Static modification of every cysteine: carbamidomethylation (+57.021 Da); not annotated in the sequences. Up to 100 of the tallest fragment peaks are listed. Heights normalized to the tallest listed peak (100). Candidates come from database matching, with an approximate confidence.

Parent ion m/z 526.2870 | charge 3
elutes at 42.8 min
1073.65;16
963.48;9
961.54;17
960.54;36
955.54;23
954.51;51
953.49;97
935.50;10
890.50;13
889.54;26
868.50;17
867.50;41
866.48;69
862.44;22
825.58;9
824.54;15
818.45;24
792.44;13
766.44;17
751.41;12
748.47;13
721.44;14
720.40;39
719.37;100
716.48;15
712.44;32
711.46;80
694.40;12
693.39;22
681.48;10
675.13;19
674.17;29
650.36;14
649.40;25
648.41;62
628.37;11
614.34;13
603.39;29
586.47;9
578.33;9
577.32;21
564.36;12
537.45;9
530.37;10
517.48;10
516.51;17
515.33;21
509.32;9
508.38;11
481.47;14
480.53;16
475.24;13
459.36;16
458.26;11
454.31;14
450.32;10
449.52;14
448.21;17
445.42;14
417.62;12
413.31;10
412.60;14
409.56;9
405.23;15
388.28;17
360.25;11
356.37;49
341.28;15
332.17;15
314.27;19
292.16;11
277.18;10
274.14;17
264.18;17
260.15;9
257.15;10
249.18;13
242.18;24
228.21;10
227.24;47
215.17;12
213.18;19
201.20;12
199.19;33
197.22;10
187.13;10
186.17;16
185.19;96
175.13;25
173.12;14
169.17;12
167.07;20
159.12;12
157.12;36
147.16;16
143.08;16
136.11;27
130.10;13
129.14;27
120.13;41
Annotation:
719.37,y7
185.19,a2
648.41,y6
720.40,y7 iso1
960.54,y10
136.11,imm Y
129.14,y1-H2O
889.54,y9
649.40,y6 iso1
818.45,y8
213.18,b2
961.54,y10 iso1
1073.65,y11
147.16,y1
341.28,b3
445.42,y9^2
454.31,y4
890.50,y9 iso1
360.25,y7^2
537.45,y11^2
Proposed sequence: VIQYLAAVAGHSYGK - secure, 99%
Formula: C73H113N19O20
Theoretical neutral mass: 1575.8409 Da
Matched intensity: 28%
Bonds covered: 10 of 14
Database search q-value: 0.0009
Organism: Exaiptasia diaphana
Residues the ladder does not order: V1-I2, G10-H11, S12-G14

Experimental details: The sample material stems from Exaiptasia diaphana. Conditions of this sample: material: host tissue fraction (symbionts removed). The proteins were cleaved with trypsin. Tandem mass spectra were obtained on Orbitrap Fusion Lumos by means of HCD fragmentation. Fragments were measured at unit resolution, so match them within 0.5 m/z.